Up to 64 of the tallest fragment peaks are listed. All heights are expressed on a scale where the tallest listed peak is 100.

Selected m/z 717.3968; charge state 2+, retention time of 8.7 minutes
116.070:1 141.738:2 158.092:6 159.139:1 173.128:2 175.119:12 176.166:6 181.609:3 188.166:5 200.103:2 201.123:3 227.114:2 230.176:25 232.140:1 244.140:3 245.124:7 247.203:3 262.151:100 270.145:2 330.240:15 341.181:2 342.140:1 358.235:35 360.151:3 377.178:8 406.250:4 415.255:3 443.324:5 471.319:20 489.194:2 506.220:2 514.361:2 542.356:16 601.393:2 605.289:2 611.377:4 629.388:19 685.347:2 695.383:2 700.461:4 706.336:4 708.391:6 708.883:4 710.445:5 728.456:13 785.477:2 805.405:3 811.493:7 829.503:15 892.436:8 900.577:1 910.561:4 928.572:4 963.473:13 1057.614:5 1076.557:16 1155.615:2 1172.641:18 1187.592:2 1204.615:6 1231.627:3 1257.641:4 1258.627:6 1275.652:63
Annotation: y1-NH3 158.092; int. VT-CO 173.128; y1 175.119; int. VT 201.123; y2-H2O 244.140; y2-NH3 245.124; y2 262.151; y3-NH3 360.151; y3 377.178; y4-NH3 489.194; y4 506.220; y5 605.289; b4-H2O 611.377; b4 629.388; y6 706.336; precursor-H2O++ 708.391; precursor-NH3++ 708.883; b5-H2O 710.445; b5 728.456; y7 805.405; b6-H2O 811.493; b6 829.503; y8 892.436; a7 900.577; b7-H2O 910.561; b7 928.572; y9 963.473; b8 1057.614; y10 1076.557; b9-NH3 1155.615; b9 1172.641
First choice: (tmt)-QLASVTVEDSR
Confidence in the match: 0.99
Modified residues: a TMT 6/10/11-plex tag on the N-terminus; Chemical formula: C57[13C]4H105N16[15N]O22; Theoretical neutral mass: 1432.7725 Da; Precursor mass error: +4.6 ppm; Matched intensity: 54%; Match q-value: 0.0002; Order taken from the database: none

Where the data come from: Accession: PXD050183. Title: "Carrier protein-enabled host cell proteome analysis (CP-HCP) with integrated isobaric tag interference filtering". The sample comes from Escherichia coli. The sample: strain: DH5-alpha; material: cell lysate digest; medium: LB broth. The digesting enzyme was trypsin. Fragment spectra were generated by HCD and measured on Orbitrap Fusion.